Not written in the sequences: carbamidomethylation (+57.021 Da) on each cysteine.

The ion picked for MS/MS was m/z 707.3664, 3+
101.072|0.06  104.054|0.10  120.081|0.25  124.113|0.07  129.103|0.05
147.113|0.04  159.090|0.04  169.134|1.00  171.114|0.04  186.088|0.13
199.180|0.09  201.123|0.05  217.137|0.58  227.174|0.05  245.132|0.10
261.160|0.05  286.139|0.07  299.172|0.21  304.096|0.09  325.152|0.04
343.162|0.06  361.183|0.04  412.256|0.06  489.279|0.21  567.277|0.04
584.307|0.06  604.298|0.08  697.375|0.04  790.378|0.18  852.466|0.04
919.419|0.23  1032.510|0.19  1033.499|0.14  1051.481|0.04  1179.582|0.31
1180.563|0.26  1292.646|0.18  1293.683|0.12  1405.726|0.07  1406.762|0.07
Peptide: LMGDLGQLIFLEWDARDK - 99%
Modified residues: none
Molecular formula: C96H150N24O28S
Mass error: +0.1 ppm
Share of listed intensity explained: 64%
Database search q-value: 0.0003
Organism: Rattus norvegicus
Measured neutral mass: 2119.077 Da
Order taken from the database: L1-M2, G3-D4, L5-Q7, A15-D17
Peaks accounted for: 217.137 a2, 1179.582 y9, 120.081 immonium F, 919.419 y7, 299.172 LGQ internal, 489.279 y4, 1032.510 y8, 790.378 y6, 1292.646 y10, 186.088 GQ internal, 245.132 b2, 104.054 immonium M, 304.096 MGD internal, 199.180 LI-CO internal, 604.298 y5, 1405.726 y11, 286.139 GDL internal, 412.256 LGQL internal, 343.162 GDLG internal, 101.072 immonium Q, 261.160 IF internal, 227.174 LI internal, 129.103 y1-H2O, 852.466 y14++, 159.090 immonium W, 171.114 LG internal, 147.113 y1

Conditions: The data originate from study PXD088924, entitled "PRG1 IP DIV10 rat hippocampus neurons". Organism(s): Rattus norvegicus. Sample conditions: material: primary hippocampal neurons, immunoprecipitate; time: 10 days in vitro. The sample was digested using trypsin. The peptides were measured on Q Exactive HF-X. Fragments with a clear isotope pattern were recalculated as singly charged ions.